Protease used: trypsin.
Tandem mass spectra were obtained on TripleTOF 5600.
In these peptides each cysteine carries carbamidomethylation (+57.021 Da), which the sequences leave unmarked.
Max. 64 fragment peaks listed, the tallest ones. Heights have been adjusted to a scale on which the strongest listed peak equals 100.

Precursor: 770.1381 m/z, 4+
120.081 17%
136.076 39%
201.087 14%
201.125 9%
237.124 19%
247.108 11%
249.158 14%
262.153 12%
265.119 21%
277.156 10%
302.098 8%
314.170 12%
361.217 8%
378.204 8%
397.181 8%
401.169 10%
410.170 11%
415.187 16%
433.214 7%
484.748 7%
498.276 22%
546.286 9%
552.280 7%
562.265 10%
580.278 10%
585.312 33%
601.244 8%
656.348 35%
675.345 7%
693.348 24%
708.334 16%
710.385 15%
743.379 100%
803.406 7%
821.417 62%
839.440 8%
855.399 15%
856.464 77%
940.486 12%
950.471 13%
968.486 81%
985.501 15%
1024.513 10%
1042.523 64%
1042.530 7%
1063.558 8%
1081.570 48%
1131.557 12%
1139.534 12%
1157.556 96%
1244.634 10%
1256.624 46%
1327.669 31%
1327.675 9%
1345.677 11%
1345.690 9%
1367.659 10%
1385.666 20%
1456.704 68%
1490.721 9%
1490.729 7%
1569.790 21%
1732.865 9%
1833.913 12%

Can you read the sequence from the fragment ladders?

For precursor m/z 770.1381 and charge 4+: neutral mass 3076.523 Da.

y ladder (C-terminus first), start = water + proton (19.018):
y2 262.153: +243.135 = a gap that fits D + K, or R + S (order open)
y3 361.217: +99.064 = V
y4 498.276: +137.059 = H
y5 585.312: +87.036 = S
y6 656.348: +71.036 = A
y7 743.379: +87.031 = S
y8 856.464: +113.085 = L/I
y9 985.501: +129.037 = E
y10 1042.530: +57.029 = G
y11 1157.556: +115.026 = D
y12 1256.624: +99.068 = V
y13 1385.666: +129.042 = E
y14 1456.704: +71.038 = A
y15 1569.790: +113.086 = L/I
y16 1732.865: +163.075 = Y
y17 1833.913: +101.048 = T
Gap from the last y ion to MH+: 1243.62 = unidentified residues

The b series is read from the N-terminus and starts from a proton (1.007):
b? 546.286: +545.279 = unidentified residues
b? 821.417: +275.131 = a gap that fits F + Q, or K + M(+15.99) (order open)
b? 968.486: +147.069 = F
b? 1081.570: +113.084 = L/I
b? 1244.634: +163.064 = Y
b? 1345.677: +101.043 = T

Putting the steps together: <545.279><275.131>FLYTYLAEVDGELSASHV<243.135>. This is not a full sequence. L is written for L/I.

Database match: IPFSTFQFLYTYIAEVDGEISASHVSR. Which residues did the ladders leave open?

- IPFST: calculated 545.285, observed 545.279
- FQ: calculated 275.127, observed 275.131
- SR: calculated 243.133, observed 243.135
Calculated mass 3076.518 Da; observed 3076.523 Da.

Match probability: 98%
Fragment assignments: y2 262.153 | y3 361.217 | y4 498.276 | y5 585.312 | y6 656.348 | y7 743.379 | y8 856.464 | y9 985.501 | y10 1042.530 | y11 1157.556 | y12 1256.624 | y13 1385.666 | y14 1456.704 | y15 1569.790 | y16 1732.865 | y17 1833.913 | b5 546.286 | b7 821.417 | b8 968.486 | b9 1081.570 | b10 1244.634 | b11 1345.677 | y8-NH3 839.440 | y9-NH3++ 484.748 | y10-H2O 1024.513 | y11-H2O 1139.534 | y13-H2O 1367.659 | b6-H2O 675.345 | b7-H2O 803.406 | b8-H2O 950.471 | b9-H2O 1063.558 | b11-H2O 1327.675 | b12-H2O 1490.729 | a8 940.486 | internal AE 201.087 | internal IS 201.125 | internal YT-CO 237.124 | internal YT-H2O 247.108 | internal LY-CO 249.158 | internal YT 265.119 | internal LY 277.156 | internal DGE 302.098 | internal IAE 314.170 | internal LYT 378.204 | internal EVDG 401.169 | internal QFLY 552.280 | internal PFSTF 580.278 | internal PFSTFQ 708.334 | immonium F 120.081 | immonium Y 136.076